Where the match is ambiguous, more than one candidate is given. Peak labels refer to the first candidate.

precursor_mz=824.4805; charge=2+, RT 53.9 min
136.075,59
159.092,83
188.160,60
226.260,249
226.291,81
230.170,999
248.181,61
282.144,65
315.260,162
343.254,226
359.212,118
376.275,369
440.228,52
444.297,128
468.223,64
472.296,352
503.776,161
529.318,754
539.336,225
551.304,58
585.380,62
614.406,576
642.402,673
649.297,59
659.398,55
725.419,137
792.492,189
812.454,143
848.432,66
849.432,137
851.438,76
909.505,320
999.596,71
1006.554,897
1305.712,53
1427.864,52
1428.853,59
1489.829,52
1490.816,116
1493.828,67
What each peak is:
230.170: cleaved tag
1006.554: y6
529.318: b3
642.402: b4
614.406: a4
376.275: y1
472.296: b2
909.505: y5
343.254: b1
539.336: y2
315.260: a1
503.776: y6(2+)
812.454: y4
725.419: y3
444.297: a2
159.092: imm(W)
282.144: int PPS
468.223: int PPSW
136.075: imm(Y)
1305.712: y9
Candidate sequences: {"[TMT6plex]-LEGLPPSWYK[TMT6plex]": "99%"}
Calculated monoisotopic mass: 1646.9438 Da | Precursor error: +1.6 ppm | Explained intensity: 79% | Species: Homo sapiens

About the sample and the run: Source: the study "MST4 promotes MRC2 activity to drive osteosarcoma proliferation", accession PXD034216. Taxonomy: Homo sapiens. Conditions of this sample: strain: SaOS-2; material: osteosarcoma cells; tmt mix: MST4 overexpression and empty vector control, three replicates each. Proteolysis was carried out with trypsin. The measurements used Orbitrap Fusion as the mass spectrometer and HCD for fragmentation.